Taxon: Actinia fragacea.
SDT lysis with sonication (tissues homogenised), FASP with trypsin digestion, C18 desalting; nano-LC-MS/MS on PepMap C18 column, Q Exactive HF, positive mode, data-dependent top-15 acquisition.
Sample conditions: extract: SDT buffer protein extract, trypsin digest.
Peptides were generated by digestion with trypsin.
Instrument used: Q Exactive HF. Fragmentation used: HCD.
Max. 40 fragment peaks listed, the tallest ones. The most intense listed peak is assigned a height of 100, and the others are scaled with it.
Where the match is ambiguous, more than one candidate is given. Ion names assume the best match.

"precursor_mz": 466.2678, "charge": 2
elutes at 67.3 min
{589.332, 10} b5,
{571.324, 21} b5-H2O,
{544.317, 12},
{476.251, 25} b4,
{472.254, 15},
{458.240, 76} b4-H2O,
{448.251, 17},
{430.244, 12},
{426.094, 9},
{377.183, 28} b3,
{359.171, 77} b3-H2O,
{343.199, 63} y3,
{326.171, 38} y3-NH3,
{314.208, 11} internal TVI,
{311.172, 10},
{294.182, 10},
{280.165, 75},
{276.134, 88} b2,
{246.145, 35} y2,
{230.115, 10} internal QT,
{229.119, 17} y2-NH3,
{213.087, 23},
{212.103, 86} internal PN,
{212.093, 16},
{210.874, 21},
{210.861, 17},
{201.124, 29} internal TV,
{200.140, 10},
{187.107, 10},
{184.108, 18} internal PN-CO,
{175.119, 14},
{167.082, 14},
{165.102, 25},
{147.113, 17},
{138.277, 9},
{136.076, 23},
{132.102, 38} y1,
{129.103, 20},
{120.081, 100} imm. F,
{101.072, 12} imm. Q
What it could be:
* FQTVIPNI (very strong)
Mass error: +3.8 ppm | Explained intensity: 67% | Bond coverage: 6 of 7 | Protein: Dihydrolipoyl dehydrogenase (LOC116287806, A0A6P8H1U8) | Residues the ladder does not order: F1-Q2